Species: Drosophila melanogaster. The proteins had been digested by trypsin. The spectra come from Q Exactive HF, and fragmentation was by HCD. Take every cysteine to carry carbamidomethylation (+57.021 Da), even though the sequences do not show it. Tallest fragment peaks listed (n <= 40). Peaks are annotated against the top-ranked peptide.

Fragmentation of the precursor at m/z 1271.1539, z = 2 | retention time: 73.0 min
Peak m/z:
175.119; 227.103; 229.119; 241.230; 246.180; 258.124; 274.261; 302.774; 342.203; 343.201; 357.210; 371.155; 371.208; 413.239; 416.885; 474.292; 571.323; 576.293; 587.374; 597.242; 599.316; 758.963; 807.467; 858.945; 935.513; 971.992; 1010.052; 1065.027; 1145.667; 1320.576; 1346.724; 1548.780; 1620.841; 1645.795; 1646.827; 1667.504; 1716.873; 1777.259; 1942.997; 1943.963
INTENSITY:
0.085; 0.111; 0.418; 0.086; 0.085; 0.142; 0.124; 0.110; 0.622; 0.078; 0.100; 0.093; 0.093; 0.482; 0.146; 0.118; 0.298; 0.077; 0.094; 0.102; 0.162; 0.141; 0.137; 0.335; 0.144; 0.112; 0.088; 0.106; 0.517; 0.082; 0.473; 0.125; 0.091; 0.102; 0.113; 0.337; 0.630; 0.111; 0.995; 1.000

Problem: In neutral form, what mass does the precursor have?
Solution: Mass (neutral) 2540.293 Da, computed as (m/z − 1.00728) × 2.

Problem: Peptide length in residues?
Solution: A total of 24 residues.

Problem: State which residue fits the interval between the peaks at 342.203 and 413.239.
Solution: A gap of 71.036 fits alanine (A), residue mass 71.037.

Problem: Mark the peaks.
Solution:
ion	m/z
y2	246.180
y4	474.292
y5	587.374
y7	807.467
y8	935.513
y10	1145.667
y13	1346.724
y15	1548.780
y17	1716.873
y17++	858.945
y19	1942.997
y19++	971.992
y20++	1065.027
b2	229.119
b3	342.203
b4	413.239
b5	599.316
y3-H2O	357.210
a5	571.323
PE internal	227.103
AW internal	258.124
PASD internal	371.155
LAW internal	371.208

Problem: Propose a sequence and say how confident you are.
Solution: VELAWPEPASDGGSPIQGYIVEVK
Confidence: 0.99
Other contenders: none close

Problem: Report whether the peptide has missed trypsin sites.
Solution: No, none.

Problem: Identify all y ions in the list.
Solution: y2, y4, y5, y7, y8, y10, y13, y15, y17, y19 and y20.

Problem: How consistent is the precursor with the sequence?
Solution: Using the theoretical m/z of 1271.1472, one obtains an error of +5.3 ppm.